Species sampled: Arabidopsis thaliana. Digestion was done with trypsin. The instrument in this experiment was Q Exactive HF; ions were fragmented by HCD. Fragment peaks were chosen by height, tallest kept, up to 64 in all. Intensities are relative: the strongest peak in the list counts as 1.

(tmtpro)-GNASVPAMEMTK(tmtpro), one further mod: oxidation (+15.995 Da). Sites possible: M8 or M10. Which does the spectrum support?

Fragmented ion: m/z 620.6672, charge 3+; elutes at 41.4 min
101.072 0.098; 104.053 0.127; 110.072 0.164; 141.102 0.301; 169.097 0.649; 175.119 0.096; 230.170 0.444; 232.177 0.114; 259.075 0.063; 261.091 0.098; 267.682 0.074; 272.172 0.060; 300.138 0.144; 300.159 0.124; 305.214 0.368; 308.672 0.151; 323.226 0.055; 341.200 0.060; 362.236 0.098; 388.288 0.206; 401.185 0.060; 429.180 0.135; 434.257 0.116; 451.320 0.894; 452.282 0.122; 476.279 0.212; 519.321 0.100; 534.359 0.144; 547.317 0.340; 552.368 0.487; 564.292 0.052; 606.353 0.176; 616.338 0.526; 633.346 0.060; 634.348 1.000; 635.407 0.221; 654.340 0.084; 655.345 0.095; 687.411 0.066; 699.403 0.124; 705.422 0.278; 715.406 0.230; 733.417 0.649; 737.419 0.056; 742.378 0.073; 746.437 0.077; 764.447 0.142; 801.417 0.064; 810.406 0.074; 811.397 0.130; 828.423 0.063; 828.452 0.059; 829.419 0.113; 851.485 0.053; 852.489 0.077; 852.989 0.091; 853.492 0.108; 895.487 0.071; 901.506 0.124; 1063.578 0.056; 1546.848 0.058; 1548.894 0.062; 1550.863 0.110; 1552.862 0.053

There is a fit between y3 at 699.403 and y4 at 828.452 and M10, and none between y3 at 699.403 and y4 at 828.452 and M8. Answer: M10 ((tmtpro)-GNASVPAMEM(ox)TK(tmtpro)).

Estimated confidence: firm
Peak assignments: y1 +K(tmtpro) = 451.320; y2 +T = 552.368; y3 +M(ox) = 699.403; y4 +E = 828.452; y7^2 +PAM = 564.292; b1 +(tmtpro)-G = 362.236; b2 +N = 476.279; b3 +A = 547.317; b4 +S = 634.348; b5 +V = 733.417; b7 +PA = 901.506; y2-H2O = 534.359; y2-H2O^2 = 267.682; y3-CH4SO = 635.407; y3-H2O^2 = 341.200; y4-CH4SO = 764.447; y5-CH4SO = 895.487; y7-CH4SO = 1063.578; b4-H2O = 616.338; b5-H2O = 715.406; a3 = 519.321; a4 = 606.353; a5 = 705.422; internal-PA-CO = 141.102; internal-PA = 169.097; internal-ME = 261.091; internal-PAM = 300.138; internal-PAME = 429.180; imm. M = 104.053; cleaved tag = 305.214